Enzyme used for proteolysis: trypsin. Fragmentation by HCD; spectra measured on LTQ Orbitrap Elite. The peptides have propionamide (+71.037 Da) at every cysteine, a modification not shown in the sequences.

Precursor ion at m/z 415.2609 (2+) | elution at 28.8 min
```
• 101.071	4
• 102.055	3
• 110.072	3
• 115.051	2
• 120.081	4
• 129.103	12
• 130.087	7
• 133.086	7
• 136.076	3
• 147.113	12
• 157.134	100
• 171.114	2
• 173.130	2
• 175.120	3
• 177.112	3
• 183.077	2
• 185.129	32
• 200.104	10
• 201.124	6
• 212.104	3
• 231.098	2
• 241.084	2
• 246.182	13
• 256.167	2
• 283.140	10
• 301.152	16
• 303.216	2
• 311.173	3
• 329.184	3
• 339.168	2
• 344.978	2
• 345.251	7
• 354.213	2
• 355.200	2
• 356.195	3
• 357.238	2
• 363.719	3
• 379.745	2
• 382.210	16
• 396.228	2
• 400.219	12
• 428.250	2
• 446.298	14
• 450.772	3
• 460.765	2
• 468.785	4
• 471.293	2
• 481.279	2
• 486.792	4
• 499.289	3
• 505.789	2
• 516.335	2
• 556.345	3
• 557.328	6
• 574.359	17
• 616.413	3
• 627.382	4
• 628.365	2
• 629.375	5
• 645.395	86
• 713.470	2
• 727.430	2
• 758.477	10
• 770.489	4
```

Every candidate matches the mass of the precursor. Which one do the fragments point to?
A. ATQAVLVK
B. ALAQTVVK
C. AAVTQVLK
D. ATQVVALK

ALAQTVVK, choice B.

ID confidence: secure, 99%
Marked peaks:
y1 +K 147.11
y2 +V 246.18
y3 +V 345.25
y4 +T 446.30
y5 +Q 574.36
y6 +A 645.40
y7 +L 758.48
y7++ 379.75
b2 +AL 185.13
b3 +A 256.17
y1-H2O 129.10
y1-NH3 130.09
y5-H2O 556.35
y5-NH3 557.33
y6-H2O 627.38
y6-NH3 628.37
a2 157.13
int. TV-CO 173.13
int. AQ 200.10
int. TV 201.12
int. AQT-H2O 283.14
int. AQT 301.15
int. QTV-H2O 311.17
int. QTV 329.18
int. AQTV 400.22
int. QTVV 428.25
imm Q 101.07